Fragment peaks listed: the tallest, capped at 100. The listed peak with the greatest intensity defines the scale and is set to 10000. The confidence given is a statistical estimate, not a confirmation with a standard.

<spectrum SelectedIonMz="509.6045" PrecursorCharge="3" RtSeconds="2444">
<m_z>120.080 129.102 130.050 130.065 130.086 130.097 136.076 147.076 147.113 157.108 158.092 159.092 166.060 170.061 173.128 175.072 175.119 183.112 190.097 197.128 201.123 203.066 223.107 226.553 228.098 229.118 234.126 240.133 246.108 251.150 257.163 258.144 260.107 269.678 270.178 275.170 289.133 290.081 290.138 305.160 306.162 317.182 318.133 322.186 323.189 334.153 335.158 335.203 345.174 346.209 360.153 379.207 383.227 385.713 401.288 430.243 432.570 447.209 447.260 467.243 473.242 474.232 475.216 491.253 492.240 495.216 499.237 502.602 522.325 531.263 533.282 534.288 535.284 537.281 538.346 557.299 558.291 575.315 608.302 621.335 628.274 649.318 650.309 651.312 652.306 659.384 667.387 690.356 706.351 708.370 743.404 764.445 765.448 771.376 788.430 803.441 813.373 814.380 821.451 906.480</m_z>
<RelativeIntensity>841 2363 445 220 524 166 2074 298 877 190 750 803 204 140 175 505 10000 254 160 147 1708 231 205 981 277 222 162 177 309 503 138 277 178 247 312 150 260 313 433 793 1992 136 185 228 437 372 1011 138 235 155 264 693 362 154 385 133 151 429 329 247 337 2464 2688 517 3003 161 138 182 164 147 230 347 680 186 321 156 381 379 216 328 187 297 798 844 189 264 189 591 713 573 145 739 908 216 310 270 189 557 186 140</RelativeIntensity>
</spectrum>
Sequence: IHQIESIMQTAQK, probability 0.90
Modifications: none; Calculated mass: 1525.7923 Da; Bond coverage: 10 of 12; Organism: Fervidobacterium pennivorans; Observed mass: 1525.792 Da; Order not shown by the fragments: I1-H2, I4-E5
Interpreted peaks:
ion	m/z
y1-H2O	129.102
y1	147.113
y6	706.351
b3	379.207
b6-H2O	690.356
b6	708.370
y1-NH3	130.086
b2	251.150
y5-NH3	558.291
y5	575.315
y4	447.260
b5	621.335
y2-NH3	258.144
b7-H2O	803.441
y6-NH3^2+	345.174
b7	821.451
y5-H2O	557.299
y3	346.209
y2	275.170
y8	906.480
y2-H2O	257.163

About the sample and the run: The sample under study is from Fervidobacterium pennivorans DSM 9078. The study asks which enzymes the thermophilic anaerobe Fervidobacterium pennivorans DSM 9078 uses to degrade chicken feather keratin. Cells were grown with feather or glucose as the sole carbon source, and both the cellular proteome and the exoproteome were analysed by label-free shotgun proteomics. Conditions of this sample: strain: DSM 9078; genome: CP003260. The protease here was trypsin. Instrument = Orbitrap Exploris 480.